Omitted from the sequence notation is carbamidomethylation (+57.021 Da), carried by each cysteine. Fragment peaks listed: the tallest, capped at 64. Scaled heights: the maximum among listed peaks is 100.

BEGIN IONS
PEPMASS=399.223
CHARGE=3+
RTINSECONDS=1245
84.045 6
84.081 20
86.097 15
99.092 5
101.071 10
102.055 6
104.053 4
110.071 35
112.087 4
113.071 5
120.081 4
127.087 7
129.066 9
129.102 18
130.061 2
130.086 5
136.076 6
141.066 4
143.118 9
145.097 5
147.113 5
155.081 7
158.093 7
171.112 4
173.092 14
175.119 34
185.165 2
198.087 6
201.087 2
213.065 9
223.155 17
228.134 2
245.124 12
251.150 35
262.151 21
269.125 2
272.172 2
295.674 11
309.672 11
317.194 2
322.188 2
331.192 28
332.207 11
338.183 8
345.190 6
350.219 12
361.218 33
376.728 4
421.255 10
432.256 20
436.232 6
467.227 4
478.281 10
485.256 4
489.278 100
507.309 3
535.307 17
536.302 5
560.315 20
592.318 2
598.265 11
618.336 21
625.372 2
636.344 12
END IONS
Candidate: HLVAGGTAGAVSR (confident, 99%)
Mods: none; Backbone bonds with an ion: 10 of 12; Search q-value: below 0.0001; From protein: EF-hand domain-containing protein (DPMN_154552, A0A9D4FNP6); Observed mass: 1194.647 Da; Residues whose order the peaks leave open: H1-L2, G6-T7
Labelled peaks:
mz,ion
175.119,y1
262.151,y2
361.218,y3
432.256,y4
489.278,y5
560.315,y6
251.150,b2
350.219,b3
421.255,b4
478.281,b5
636.344,b7
158.093,y1-NH3
245.124,y2-NH3
332.207,b3-H2O
618.336,b7-H2O
309.672,b7-H2O++
345.190,b8-H2O++
223.155,a2
101.071,internal AG-CO
129.066,internal AG
143.118,internal VA-CO
145.097,internal TA-CO
155.081,internal TA-H2O
171.112,internal VA
173.092,internal TA
228.134,internal VAG
86.097,immonium L/I
110.071,immonium H
112.087,immonium R-NH3

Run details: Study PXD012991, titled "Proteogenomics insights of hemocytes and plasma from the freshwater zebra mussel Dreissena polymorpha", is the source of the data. Taxonomy: Dreissena polymorpha. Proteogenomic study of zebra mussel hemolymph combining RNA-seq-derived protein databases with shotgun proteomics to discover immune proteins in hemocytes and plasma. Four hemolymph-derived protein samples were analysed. The digesting enzyme was trypsin. Instrument for these spectra: Q Exactive.